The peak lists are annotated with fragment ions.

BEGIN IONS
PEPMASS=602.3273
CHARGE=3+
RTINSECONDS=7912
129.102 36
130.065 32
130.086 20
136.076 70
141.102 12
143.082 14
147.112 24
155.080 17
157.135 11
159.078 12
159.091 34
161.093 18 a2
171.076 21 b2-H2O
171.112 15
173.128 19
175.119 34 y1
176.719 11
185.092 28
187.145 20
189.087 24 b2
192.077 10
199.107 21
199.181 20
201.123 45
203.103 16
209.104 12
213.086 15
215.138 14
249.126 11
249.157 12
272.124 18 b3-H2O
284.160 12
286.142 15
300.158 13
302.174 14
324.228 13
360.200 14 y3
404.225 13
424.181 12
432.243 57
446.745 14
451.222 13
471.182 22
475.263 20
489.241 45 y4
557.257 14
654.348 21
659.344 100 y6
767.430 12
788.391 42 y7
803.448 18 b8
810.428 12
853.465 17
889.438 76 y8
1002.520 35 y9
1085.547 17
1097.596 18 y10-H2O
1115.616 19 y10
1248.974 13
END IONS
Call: STTTSLVLLTEGLENAR
Assignment confidence: 99%
Not ruled out: n/a
Calculated monoisotopic mass: 1803.9578 Da | Precursor neutral mass: 1803.960 Da

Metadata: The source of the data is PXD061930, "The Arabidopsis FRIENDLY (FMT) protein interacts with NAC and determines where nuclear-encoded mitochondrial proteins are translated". The sample derives from Arabidopsis thaliana. Conditions of this sample: material: seedlings; time: 8 days growth, 6 h biotin labelling; medium: liquid medium; extract: streptavidin-purified biotinylated proteins, on-bead trypsin digest. Digestion: trypsin. Instrument for these spectra: Q Exactive Plus.